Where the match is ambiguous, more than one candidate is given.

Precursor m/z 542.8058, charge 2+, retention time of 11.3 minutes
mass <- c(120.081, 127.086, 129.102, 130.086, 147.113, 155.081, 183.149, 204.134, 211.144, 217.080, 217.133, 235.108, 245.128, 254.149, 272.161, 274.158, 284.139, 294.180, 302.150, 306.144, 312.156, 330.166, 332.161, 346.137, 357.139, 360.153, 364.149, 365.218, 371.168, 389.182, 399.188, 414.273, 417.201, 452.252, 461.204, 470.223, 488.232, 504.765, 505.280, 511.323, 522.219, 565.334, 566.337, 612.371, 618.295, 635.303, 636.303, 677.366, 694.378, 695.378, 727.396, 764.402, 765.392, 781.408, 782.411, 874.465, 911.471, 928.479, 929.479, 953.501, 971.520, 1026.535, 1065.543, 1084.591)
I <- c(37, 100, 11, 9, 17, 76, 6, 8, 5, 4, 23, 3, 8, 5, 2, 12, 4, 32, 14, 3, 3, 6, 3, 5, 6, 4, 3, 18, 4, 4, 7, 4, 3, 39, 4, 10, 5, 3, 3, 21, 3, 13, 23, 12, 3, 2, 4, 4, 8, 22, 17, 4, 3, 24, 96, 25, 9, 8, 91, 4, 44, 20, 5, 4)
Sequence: LPFDTPPIGK, confident
Calculated mass: 1083.5964 Da | Mass error: +0.6 ppm | Cleavages seen: 8 of 9 | Residues whose order the peaks leave open: P7-I8
Fragment assignments:
y9	971.520
immonium F	120.081
y8	874.465
y5	511.323
PPIG internal	365.218
y7	727.396
y1	147.113
y6	612.371
y1-H2O	129.102
y1-NH3	130.086
y2	204.134
a2	183.149
b2	211.144
FDT-H2O internal	346.137
PFD internal	360.153
PFDT internal	461.204
y9-H2O	953.501
y4	414.273
FDT internal	364.149

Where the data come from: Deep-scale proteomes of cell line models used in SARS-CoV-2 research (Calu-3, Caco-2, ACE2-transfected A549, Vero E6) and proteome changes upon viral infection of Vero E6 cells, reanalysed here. enzyme=trypsin. Run on Orbitrap Fusion Lumos.